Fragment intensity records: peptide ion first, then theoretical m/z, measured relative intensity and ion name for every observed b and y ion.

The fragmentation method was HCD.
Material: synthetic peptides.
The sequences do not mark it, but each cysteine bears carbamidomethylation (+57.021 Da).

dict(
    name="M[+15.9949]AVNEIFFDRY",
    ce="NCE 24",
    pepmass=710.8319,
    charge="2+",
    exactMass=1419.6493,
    moz=[182.081, 219.080, 318.148, 338.182, 432.191, 453.209, 561.234, 600.278, 620.295, 674.318, 747.346, 821.386, 860.430, 968.455, 989.473, 1083.482, 1103.516, 1202.584, 1273.621],
    height=[4.54, 50.00, 65.92, 11.36, 11.36, 18.18, 25.00, 34.08, 22.73, 25.00, 79.54, 9.09, 40.92, 6.82, 22.73, 2.27, 100.00, 40.92, 4.54],
    label=["y(1)", "b(2)", "b(3)", "y(2)", "b(4)", "y(3)", "b(5)", "y(4)", "b(10)++", "b(6)", "y(5)", "b(7)", "y(6)", "b(8)", "y(7)", "b(9)", "y(8)", "y(9)", "y(10)"]
)

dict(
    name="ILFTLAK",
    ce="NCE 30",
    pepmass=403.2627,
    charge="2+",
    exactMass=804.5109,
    moz=[147.113, 218.150, 227.175, 331.234, 374.244, 432.282, 475.292, 579.350, 692.434],
    height=[16.00, 28.00, 20.00, 21.00, 2.00, 25.00, 4.00, 100.00, 58.98],
    label=["y(1)", "y(2)", "b(2)", "y(3)", "b(3)", "y(4)", "b(4)", "y(5)", "y(6)"]
)

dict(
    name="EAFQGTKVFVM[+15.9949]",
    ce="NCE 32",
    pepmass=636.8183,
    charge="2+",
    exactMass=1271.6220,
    moz=[166.053, 201.087, 265.122, 348.155, 412.190, 463.244, 476.214, 511.258, 536.778, 634.283, 639.353, 740.401, 762.378, 797.423, 861.446, 925.481, 1008.515, 1072.550, 1107.583],
    height=[100.00, 36.01, 37.99, 7.00, 14.00, 2.00, 2.00, 7.00, 2.00, 2.00, 9.00, 10.00, 2.00, 62.01, 9.00, 10.00, 9.00, 5.00, 3.00],
    label=["y(1)", "b(2)", "y(2)", "b(3)", "y(3)", "y(8)++", "b(4)", "y(4)", "y(9)++", "b(6)", "y(5)", "y(6)", "b(7)", "y(7)", "b(8)", "y(8)", "b(9)", "y(9)", "b(10)"]
)

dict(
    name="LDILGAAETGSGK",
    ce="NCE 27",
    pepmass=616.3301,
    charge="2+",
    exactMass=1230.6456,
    moz=[147.113, 204.134, 229.118, 291.166, 342.202, 348.188, 445.733, 449.235, 455.286, 502.275, 512.308, 578.278, 583.345, 649.315, 654.382, 720.352, 777.374, 783.425, 890.458, 1003.542, 1118.569],
    height=[2.00, 2.00, 18.01, 2.00, 48.00, 4.00, 2.00, 7.00, 7.00, 4.00, 2.00, 8.00, 3.00, 18.99, 1.00, 15.00, 100.00, 1.00, 37.99, 8.00, 4.00],
    label=["y(1)", "y(2)", "b(2)", "y(3)", "b(3)", "y(4)", "y(10)++", "y(5)", "b(4)", "y(11)++", "b(5)", "y(6)", "b(6)", "y(7)", "b(7)", "y(8)", "y(9)", "b(8)", "y(10)", "y(11)", "y(12)"]
)

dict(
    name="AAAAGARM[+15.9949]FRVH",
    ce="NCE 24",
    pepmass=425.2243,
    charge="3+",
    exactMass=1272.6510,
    moz=[143.081, 156.077, 214.119, 495.259, 530.777, 566.296, 601.814],
    height=[21.00, 2.00, 6.00, 17.00, 33.01, 100.00, 23.00],
    label=["b(2)", "y(1)", "b(3)", "y(8)++", "y(9)++", "y(10)++", "y(11)++"]
)

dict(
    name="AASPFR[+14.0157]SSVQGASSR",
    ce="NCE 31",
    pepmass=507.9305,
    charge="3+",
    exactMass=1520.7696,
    moz=[143.081, 175.119, 230.114, 262.151, 303.154, 349.183, 420.220, 477.242, 524.778, 605.300, 646.839, 690.355, 704.369, 725.873, 818.416, 878.433, 917.484],
    height=[29.00, 6.00, 10.00, 6.00, 1.00, 12.00, 8.00, 54.00, 3.00, 32.01, 100.00, 87.01, 4.00, 16.00, 5.00, 4.00, 6.00],
    label=["b(2)", "y(1)", "b(3)", "y(2)", "y(6)++", "y(3)", "y(4)", "y(5)", "y(10)++", "y(6)", "y(12)++", "y(13)++", "y(7)", "y(14)++", "b(8)", "y(9)", "b(9)"]
)

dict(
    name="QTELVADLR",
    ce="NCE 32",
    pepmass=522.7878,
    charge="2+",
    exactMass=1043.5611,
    moz=[175.119, 230.114, 287.171, 288.203, 359.156, 403.230, 472.240, 474.267, 573.336, 686.420, 815.462, 916.510],
    height=[7.00, 6.00, 1.00, 100.00, 3.00, 7.00, 1.00, 34.01, 33.01, 15.00, 16.00, 4.00],
    label=["y(1)", "b(2)", "y(5)++", "y(2)", "b(3)", "y(3)", "b(4)", "y(4)", "y(5)", "y(6)", "y(7)", "y(8)"]
)

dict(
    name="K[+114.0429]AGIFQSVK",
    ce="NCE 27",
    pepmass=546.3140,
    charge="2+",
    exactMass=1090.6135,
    moz=[147.113, 246.181, 314.182, 333.213, 371.204, 380.211, 461.272, 484.288, 608.340, 631.356, 721.424, 759.415, 778.446, 846.447, 849.483, 945.515],
    height=[13.00, 4.00, 23.00, 10.00, 6.00, 1.00, 6.00, 12.00, 25.00, 5.00, 6.00, 4.00, 100.00, 5.00, 33.01, 7.00],
    label=["y(1)", "y(2)", "b(2)", "y(3)", "b(3)", "b(6)++", "y(4)", "b(4)", "y(5)", "b(5)", "y(6)", "b(6)", "y(7)", "b(7)", "y(8)", "b(8)"]
)

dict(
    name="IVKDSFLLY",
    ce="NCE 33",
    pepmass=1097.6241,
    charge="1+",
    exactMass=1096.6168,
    moz=[213.160, 295.165, 341.255, 456.282, 543.314, 690.382, 803.466, 885.472, 916.550],
    height=[13.00, 7.00, 8.00, 60.01, 29.00, 75.98, 100.00, 30.00, 60.01],
    label=["b(2)", "y(2)", "b(3)", "b(4)", "b(5)", "b(6)", "b(7)", "y(7)", "b(8)"]
)

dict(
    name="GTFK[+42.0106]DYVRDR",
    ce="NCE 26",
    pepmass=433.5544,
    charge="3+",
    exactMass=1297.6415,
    moz=[159.076, 175.119, 354.693, 412.206, 497.259, 562.772, 570.793, 621.317],
    height=[7.00, 6.00, 21.00, 21.00, 58.01, 1.00, 100.00, 1.00],
    label=["b(2)", "y(1)", "y(5)++", "y(6)++", "y(7)++", "b(9)++", "y(8)++", "y(9)++"]
)

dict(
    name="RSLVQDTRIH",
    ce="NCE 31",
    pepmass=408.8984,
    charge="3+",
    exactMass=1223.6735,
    moz=[156.077, 244.140, 263.658, 269.161, 357.224, 425.262, 456.293, 478.767, 526.310, 584.352, 641.337, 699.378, 769.395],
    height=[49.00, 18.01, 79.00, 9.00, 100.00, 10.00, 54.00, 34.01, 45.00, 7.00, 39.99, 31.01, 22.00],
    label=["y(1)", "b(2)", "y(4)++", "y(2)", "b(3)", "y(3)", "b(4)", "b(8)++", "y(4)", "b(5)", "y(5)", "b(6)", "y(6)"]
)

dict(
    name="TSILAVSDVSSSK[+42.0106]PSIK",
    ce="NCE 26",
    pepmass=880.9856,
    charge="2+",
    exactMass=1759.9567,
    moz=[147.113, 189.087, 260.197, 302.171, 347.229, 415.255, 444.282, 486.292, 585.361, 614.387, 672.393, 701.419, 787.420, 788.451, 875.483, 886.488, 974.552, 1089.579, 1176.611, 1275.679, 1346.716, 1459.800],
    height=[8.00, 3.00, 3.00, 26.00, 3.00, 13.00, 66.99, 25.00, 15.00, 11.00, 2.00, 11.00, 11.00, 22.00, 52.98, 3.00, 21.00, 28.00, 100.00, 41.99, 31.01, 9.00],
    label=["y(1)", "b(2)", "y(2)", "b(3)", "y(3)", "b(4)", "y(4)", "b(5)", "b(6)", "y(5)", "b(7)", "y(6)", "b(8)", "y(7)", "y(8)", "b(9)", "y(9)", "y(10)", "y(11)", "y(12)", "y(13)", "y(14)"]
)